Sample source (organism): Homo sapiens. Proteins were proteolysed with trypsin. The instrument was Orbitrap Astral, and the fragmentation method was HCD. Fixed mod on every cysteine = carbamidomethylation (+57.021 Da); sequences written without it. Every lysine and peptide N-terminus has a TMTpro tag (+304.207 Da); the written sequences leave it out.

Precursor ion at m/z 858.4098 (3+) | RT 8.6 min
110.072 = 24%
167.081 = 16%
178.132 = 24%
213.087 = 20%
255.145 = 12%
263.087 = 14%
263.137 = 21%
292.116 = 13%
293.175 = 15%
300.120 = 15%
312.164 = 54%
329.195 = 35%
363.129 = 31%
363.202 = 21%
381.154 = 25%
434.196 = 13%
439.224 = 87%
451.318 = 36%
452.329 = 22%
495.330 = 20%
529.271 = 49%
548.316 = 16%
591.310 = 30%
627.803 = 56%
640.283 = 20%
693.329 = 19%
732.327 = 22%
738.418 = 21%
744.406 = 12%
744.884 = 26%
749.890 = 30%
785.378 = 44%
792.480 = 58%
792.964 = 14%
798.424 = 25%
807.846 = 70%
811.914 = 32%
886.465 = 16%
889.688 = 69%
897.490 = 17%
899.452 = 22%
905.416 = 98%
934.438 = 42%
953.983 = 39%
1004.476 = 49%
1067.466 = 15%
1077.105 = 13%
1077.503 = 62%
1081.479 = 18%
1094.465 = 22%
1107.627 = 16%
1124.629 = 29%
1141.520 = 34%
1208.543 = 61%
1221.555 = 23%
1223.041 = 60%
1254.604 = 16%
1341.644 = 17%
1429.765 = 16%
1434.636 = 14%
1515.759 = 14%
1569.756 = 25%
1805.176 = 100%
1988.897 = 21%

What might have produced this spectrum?
1) DRWDYVDSIDVPDSYNGPR [99%]

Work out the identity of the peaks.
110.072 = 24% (?)
167.081 = 16% (?)
178.132 = 24% (?)
213.087 = 20% (?)
255.145 = 12% (y2-NH3)
263.087 = 14% (?)
263.137 = 21% (?)
292.116 = 13% (?)
293.175 = 15% (?)
300.120 = 15% (PDS internal)
312.164 = 54% (y3-NH3)
329.195 = 35% (y3)
363.129 = 31% (?)
363.202 = 21% (?)
381.154 = 25% (?)
434.196 = 13% (?)
439.224 = 87% (b4 2+)
451.318 = 36% (?)
452.329 = 22% (?)
495.330 = 20% (?)
529.271 = 49% (?)
548.316 = 16% (?)
591.310 = 30% (?)
627.803 = 56% (b7 2+)
640.283 = 20% (?)
693.329 = 19% (y6)
732.327 = 22% (?)
738.418 = 21% (?)
744.406 = 12% (b3-H2O)
744.884 = 26% (?)
749.890 = 30% (?)
785.378 = 44% (b10 2+)
792.480 = 58% (?)
792.964 = 14% (?)
798.424 = 25% (?)
807.846 = 70% (?)
811.914 = 32% (?)
886.465 = 16% (?)
889.688 = 69% (?)
897.490 = 17% (?)
899.452 = 22% (?)
905.416 = 98% (y8)
934.438 = 42% (?)
953.983 = 39% (?)
1004.476 = 49% (y9)
1067.466 = 15% (?)
1077.105 = 13% (?)
1077.503 = 62% (y18 2+)
1081.479 = 18% (?)
1094.465 = 22% (?)
1107.627 = 16% (?)
1124.629 = 29% (?)
1141.520 = 34% (?)
1208.543 = 61% (?)
1221.555 = 23% (?)
1223.041 = 60% (?)
1254.604 = 16% (b7)
1341.644 = 17% (b8)
1429.765 = 16% (?)
1434.636 = 14% (y13)
1515.759 = 14% (?)
1569.756 = 25% (b10)
1805.176 = 100% (?)
1988.897 = 21% (?)

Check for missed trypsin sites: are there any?
The enzyme failed to cut after R2, giving a count of 1.

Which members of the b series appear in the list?
b4, b7, b8 and b10.

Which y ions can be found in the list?
y3, y6, y8, y9, y13 and y18.

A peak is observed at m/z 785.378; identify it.
Peak m/z 785.378 -> b10 2+: the first 10 residues (DRWDYVDSID), charge 2+.